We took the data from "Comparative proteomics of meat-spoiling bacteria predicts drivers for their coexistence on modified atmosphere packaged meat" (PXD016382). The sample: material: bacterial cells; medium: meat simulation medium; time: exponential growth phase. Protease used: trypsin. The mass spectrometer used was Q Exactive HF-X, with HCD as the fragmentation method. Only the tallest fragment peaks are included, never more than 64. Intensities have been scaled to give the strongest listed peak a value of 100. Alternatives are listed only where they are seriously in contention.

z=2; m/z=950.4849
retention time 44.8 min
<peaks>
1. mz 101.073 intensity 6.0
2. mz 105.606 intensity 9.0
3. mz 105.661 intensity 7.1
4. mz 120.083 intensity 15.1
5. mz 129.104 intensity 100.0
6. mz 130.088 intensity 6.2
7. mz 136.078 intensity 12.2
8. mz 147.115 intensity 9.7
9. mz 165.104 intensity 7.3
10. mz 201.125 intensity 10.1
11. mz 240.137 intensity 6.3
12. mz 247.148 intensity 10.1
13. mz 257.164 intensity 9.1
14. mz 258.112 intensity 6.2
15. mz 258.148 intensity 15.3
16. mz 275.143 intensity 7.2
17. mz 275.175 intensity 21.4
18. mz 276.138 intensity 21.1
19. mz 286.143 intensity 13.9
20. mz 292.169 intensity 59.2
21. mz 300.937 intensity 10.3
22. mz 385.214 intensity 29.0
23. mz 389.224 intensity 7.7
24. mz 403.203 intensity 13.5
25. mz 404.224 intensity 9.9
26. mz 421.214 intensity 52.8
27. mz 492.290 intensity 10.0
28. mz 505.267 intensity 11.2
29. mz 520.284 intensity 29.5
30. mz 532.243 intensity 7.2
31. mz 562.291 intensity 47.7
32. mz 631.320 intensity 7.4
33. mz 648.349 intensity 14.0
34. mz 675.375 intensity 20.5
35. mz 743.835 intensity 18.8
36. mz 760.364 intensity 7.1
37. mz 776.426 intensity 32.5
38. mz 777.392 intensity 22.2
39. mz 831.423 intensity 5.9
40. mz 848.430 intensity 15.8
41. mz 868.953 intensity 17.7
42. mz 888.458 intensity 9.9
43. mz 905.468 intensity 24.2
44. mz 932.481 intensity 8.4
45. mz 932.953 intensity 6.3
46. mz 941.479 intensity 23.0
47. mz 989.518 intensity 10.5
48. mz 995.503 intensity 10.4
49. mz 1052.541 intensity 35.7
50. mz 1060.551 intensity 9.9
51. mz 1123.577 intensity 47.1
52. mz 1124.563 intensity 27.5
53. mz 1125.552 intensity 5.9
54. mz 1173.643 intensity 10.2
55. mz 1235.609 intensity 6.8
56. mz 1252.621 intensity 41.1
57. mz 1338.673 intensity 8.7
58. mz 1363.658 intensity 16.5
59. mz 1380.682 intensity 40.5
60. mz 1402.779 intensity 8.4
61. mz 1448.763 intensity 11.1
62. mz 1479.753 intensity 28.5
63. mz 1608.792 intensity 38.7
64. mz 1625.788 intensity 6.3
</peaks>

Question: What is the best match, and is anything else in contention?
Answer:
  YKEVQEAFETLGTEQK, probability 99%

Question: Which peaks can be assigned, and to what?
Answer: Imm-Q (101.073) | Imm-F (120.083) | y1-H2O+ (129.104) | y1-NH3+ (130.088) | Imm-Y (136.078) | y1+ (147.115) | y2-H2O+ (257.164) | QE internal (258.112) | y2-NH3+ (258.148) | b2-NH3+ (275.143) | y2+ (275.175) | b2+ (292.169) | b3-H2O+ (403.203) | y3+ (404.224) | b3+ (421.214) | a4+ (492.290) | y4+ (505.267) | b4+ (520.284) | y5+ (562.291) | b5-NH3+ (631.320) | b5+ (648.349) | y6+ (675.375) | b6-NH3+ (760.364) | y7+ (776.426) | b6+ (777.392) | b7+ (848.430) | y15++ (868.953) | y8+ (905.468) | precursor-H2O++ (941.479) | b8+ (995.503) | y9+ (1052.541) | y10+ (1123.577) | y11+ (1252.621) | b11+ (1338.673) | y12-NH3+ (1363.658) | y12+ (1380.682) | y13+ (1479.753) | y14+ (1608.792) | b14+ (1625.788)